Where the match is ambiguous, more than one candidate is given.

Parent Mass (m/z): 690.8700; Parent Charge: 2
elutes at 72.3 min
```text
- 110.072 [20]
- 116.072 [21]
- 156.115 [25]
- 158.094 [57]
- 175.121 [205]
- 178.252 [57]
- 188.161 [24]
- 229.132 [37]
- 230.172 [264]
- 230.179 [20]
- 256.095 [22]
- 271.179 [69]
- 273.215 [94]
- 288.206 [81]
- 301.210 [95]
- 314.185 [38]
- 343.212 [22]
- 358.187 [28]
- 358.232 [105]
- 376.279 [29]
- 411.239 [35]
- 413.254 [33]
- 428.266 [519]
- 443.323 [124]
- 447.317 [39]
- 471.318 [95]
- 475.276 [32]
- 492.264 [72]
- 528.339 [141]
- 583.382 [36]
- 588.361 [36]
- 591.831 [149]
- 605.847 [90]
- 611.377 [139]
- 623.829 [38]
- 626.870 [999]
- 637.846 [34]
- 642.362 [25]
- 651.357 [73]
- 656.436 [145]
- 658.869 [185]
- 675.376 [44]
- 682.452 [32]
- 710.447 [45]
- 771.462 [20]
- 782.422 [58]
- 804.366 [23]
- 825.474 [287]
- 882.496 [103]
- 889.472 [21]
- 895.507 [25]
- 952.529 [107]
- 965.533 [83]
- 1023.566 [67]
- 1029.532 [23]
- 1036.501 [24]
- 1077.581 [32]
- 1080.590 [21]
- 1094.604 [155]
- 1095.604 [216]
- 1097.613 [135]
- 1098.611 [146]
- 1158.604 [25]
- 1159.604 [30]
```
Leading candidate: [TMT6plex]-AGLGM[Oxidation]VDGM[Oxidation]LR, probability 0.99
Calculated mass: 1379.7104 Da
Precursor error: +10.9 ppm
Intensity explained: 46%
Cleavages seen: 8 of 10
Protein match: Uracil phosphoribosyltransferase (upp, B8FZ68)
Location: 80-90
Peak assignments: 158.094: y1-NH3, 175.121: y1, 230.172: intact tag, 271.179: y2-NH3, 273.215: a1, 288.206: y2, 301.210: b1, 358.232: b2, 428.266: y4-CH4SO, 443.323: a3, 471.318: b3, 492.264: y4, 528.339: b4, 611.377: b5-CH4SO, 642.362: y6-CH4SO, 658.869: precursor-CH4SO^2+, 675.376: b5, 710.447: b6-CH4SO, 825.474: b7-CH4SO, 882.496: b8-CH4SO, 889.472: b7, 1029.532: b9-CH4SO

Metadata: This one is from Desulfitobacterium hafniense DCB-2. The digest was prepared with trypsin. Which instrument and fragmentation? Orbitrap Fusion Lumos and HCD.